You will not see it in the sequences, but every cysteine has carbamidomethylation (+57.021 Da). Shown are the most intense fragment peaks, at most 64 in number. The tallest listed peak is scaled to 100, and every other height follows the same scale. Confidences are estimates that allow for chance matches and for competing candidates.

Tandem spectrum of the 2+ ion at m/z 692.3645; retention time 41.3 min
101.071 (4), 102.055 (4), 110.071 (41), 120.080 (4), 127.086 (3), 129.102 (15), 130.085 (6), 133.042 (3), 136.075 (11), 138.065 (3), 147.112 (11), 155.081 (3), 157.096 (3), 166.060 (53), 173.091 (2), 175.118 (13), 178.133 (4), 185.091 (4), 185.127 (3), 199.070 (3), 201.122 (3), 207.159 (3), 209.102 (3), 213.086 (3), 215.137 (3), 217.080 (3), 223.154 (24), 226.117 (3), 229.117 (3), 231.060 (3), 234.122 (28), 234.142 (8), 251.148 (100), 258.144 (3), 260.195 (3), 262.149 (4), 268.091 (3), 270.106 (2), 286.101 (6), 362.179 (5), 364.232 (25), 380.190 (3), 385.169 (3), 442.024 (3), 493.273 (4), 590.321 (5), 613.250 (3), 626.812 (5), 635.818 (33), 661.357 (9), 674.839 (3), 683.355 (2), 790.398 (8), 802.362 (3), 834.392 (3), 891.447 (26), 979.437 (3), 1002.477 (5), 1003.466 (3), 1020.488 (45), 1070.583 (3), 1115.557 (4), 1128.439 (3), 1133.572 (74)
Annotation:
102.055: imm E
110.071: imm H
155.081: int(AT-H2O)
173.091: int(AT)
175.118: y1
201.122: int(IS)
223.154: a2
251.148: b2
262.149: y2
362.179: int(HLE-H2O)
364.232: b3
380.190: int(HLE)
493.273: b4
590.321: y5
626.812: y11-H2O 2+
635.818: y11 2+
661.357: y6
683.355: parent-H2O 2+
790.398: y7
891.447: y8
1002.477: y9-H2O
1003.466: y9-NH3
1020.488: y9
1115.557: y10-H2O
1133.572: y10
ID: IHLETEATNISR, probability 99%
Species: Sparus aurata | Neutral mass: 1382.714 Da | Order not shown by the fragments: T8-I10

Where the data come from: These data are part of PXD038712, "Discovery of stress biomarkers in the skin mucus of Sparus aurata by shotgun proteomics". The sample derives from Sparus aurata. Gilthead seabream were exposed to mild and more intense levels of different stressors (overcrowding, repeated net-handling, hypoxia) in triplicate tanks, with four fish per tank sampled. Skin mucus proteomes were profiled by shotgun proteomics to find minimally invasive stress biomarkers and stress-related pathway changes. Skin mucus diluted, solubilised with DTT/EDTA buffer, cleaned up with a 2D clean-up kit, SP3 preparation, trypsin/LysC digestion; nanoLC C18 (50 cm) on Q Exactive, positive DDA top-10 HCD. Sample details: material: skin mucus; treatment: hypoxia. Proteins were proteolysed with trypsin. Tandem mass spectra were obtained on Q Exactive.